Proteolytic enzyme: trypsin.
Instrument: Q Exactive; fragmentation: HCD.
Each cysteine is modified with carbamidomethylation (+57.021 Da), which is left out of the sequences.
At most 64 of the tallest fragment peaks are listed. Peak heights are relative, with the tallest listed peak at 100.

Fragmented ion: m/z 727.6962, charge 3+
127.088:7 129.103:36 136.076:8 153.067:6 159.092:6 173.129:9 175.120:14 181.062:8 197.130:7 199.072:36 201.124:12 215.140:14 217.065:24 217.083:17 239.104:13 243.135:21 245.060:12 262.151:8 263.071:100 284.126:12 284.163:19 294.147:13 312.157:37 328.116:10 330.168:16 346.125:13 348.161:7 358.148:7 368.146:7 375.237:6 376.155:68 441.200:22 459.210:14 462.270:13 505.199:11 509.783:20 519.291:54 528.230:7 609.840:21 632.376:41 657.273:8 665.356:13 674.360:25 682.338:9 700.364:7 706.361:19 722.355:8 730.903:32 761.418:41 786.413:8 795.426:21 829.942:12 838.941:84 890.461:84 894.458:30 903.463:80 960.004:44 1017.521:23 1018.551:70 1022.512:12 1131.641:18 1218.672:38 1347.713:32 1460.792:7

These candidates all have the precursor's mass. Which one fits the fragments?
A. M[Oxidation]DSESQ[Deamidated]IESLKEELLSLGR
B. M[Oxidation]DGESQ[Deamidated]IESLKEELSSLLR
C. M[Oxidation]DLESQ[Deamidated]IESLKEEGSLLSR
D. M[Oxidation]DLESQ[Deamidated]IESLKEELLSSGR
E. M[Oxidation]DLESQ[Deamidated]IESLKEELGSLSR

E, sequence M[Oxidation]DLESQ[Deamidated]IESLKEELGSLSR.

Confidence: secure
Marked peaks:
* 173.13 = SL-CO internal
* 175.12 = y1+
* 199.07 = b2-CH4SO+
* 201.12 = SL internal
* 215.14 = LE-CO internal
* 217.08 = ES internal
* 243.14 = LE internal
* 245.06 = b2-H2O+
* 262.15 = y2+
* 263.07 = b2+
* 312.16 = b3-CH4SO+
* 328.12 = ESQ[Deamidated]-H2O internal
* 330.17 = LES internal
* 346.13 = ESQ[Deamidated] internal
* 348.16 = a3+
* 358.15 = b3-H2O+
* 375.24 = y3+
* 376.16 = b3+
* 441.20 = b4-CH4SO+
* 459.21 = LESQ[Deamidated] internal
* 462.27 = y4+
* 505.20 = b4+
* 509.78 = y9++
* 519.29 = y5+
* 528.23 = b5-CH4SO+
* 609.84 = y11++
* 632.38 = y6+
* 657.27 = b6-CH4SO+
* 665.36 = y12-H2O++
* 674.36 = y12++
* 706.36 = prec-CH4SO+++
* 730.90 = y13++
* 761.42 = y7+
* 786.41 = y14-H2O++
* 795.43 = y14++
* 829.94 = y15-H2O++
* 838.94 = y15++
* 890.46 = y8+
* 894.46 = y16-H2O++
* 903.46 = y16++
* 960.00 = y17++
* 1017.52 = y18++
* 1018.55 = y9+
* 1131.64 = y10+
* 1218.67 = y11+
* 1347.71 = y12+
* 1460.79 = y13+